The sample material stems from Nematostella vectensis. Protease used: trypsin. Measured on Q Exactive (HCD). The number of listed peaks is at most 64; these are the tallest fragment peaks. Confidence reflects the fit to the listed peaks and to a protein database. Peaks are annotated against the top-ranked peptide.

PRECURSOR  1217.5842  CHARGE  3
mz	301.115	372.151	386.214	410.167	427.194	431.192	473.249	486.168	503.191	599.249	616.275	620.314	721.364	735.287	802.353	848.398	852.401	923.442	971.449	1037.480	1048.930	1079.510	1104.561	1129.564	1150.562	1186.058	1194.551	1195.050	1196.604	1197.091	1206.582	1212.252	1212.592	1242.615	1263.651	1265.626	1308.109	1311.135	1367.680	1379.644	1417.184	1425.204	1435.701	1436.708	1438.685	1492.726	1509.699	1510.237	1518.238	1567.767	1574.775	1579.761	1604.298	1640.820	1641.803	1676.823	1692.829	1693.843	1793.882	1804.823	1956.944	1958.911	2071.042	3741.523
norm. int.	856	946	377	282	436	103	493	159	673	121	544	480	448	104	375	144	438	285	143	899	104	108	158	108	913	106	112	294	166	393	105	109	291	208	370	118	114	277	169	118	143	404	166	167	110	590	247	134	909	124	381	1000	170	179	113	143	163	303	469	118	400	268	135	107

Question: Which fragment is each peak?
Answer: 386.214 is y3 +PNR, 473.249 is y4 +S, 620.314 is y5 +F, 721.364 is y6 +T, 852.401 is y7 +M, 923.442 is y8 +A, 1037.480 is y9 +N, 1150.562 is y10 +I, 1263.651 is y11 +I, 1435.701 is y13 +GD, 1492.726 is y14 +G, 1579.761 is y15 +S, 1692.829 is y16 +L, 1793.882 is y17 +T, 1956.944 is y18 +Y, 1196.604 is y22++, 1311.135 is y24++ +ND, 1367.680 is y25++ +L, 1425.204 is y26++ +D, 1518.238 is y27++ +W, 1574.775 is y28++ +L, 301.115 is b3 +DGQ, 372.151 is b4 +A, 503.191 is b5 +M, 616.275 is b6 +L, 802.353 is b7 +W, 1958.911 is b17, 1194.551 is b22++, 486.168 is b5-NH3, 599.249 is b6-NH3, 971.449 is b17-NH3++, 1195.050 is b22++ 13C, 1436.708 is y13 13C, 1693.843 is y16 13C

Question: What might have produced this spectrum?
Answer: DGQAMLWDLNDGKHLYTLSGGDIINAMTFSPNR [near certain, 99%]

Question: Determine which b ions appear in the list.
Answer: b3, b4, b5, b6, b7, b17 and b22.